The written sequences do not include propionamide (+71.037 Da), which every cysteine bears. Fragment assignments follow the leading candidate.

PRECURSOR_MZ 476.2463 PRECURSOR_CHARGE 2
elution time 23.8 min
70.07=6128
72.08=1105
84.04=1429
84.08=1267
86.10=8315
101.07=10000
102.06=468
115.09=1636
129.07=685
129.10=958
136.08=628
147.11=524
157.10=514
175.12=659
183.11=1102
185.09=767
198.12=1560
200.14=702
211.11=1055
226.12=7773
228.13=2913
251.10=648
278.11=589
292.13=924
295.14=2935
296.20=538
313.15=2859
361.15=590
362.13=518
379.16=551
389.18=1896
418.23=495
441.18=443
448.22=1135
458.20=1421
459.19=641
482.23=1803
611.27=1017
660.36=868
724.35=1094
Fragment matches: 147.11 -> y1 +K; 482.23 -> y4 +TM(+15.99)S; 611.27 -> y5 +E; 724.35 -> y6 +L; 228.13 -> b2 +LN; 129.10 -> y1-H2O; 418.23 -> y4-CH4SO; 660.36 -> y6-CH4SO; 211.11 -> b2-NH3; 200.14 -> a2; 84.04 -> immonium E-H2O; 84.08 -> immonium K-NH3; 86.10 -> immonium L/I; 102.06 -> immonium E
Putative peptide: LNLETM(+15.99)SK
Match probability: 99%
PTMs: oxidation on M6
Source protein: UDP-glucuronosyltransferase (LOC100138004, E1BBB3)
Position in protein: 417-424
Organism: Bos taurus
Order not shown by the fragments: L1-N2, T5-S7

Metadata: The sample comes from Bos taurus. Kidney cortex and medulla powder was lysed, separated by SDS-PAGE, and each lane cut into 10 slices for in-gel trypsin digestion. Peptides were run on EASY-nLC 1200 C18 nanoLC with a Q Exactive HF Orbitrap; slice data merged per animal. Conditions of this sample: strain: German Holstein; material: kidney cortex and medulla; medium: total mixed ration, 15% crude protein. The enzyme used for digestion was trypsin. The instrument was Q Exactive HF.